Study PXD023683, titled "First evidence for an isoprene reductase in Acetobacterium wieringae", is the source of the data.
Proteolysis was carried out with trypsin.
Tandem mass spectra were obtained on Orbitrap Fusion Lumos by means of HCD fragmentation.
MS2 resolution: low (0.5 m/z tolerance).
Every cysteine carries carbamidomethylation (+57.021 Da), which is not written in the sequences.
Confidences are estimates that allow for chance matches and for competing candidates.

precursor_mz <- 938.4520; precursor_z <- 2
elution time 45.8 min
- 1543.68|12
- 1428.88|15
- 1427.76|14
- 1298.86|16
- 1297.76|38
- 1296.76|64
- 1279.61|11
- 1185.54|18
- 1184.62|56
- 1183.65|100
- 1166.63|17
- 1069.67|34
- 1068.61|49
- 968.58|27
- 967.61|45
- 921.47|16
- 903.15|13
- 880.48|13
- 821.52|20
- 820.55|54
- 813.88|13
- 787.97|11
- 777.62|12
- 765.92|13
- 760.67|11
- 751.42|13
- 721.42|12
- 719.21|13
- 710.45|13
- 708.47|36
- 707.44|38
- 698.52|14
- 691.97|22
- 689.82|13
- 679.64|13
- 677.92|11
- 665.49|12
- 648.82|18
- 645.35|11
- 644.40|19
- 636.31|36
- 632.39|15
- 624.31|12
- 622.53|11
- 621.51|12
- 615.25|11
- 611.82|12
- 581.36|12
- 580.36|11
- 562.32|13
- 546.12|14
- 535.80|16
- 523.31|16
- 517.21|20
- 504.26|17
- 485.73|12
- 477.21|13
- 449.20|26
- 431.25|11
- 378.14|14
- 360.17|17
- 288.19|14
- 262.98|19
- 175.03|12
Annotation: 175.03: y(1), 288.19: y(2), 636.31: y(5), 707.44: y(6), 820.55: y(7), 967.61: y(8), 1068.61: y(9), 1183.65: y(10), 1296.76: y(11), 648.82: y(11) 2+, 1427.76: y(12), 903.15: y(15) 2+, 449.20: b(4), 580.36: b(5), 504.26: y(4)-H2O, 1166.63: y(10)-NH3, 431.25: b(4)-H2O, 562.32: b(5)-H2O, 821.52: y(7) 13C, 968.58: y(8) 13C, 1069.67: y(9) 13C, 1184.62: y(10) 13C, 1297.76: y(11) 13C, 1428.88: y(12) 13C
Best match: ADFDMLDTFIANYAIR
Chance of being right: 99%
Also possible: -
Mods: none
Formula: C85H126N20O26S
Monoisotopic mass: 1874.8873 Da
Mass error: +1.2 ppm
Matched intensity: 56%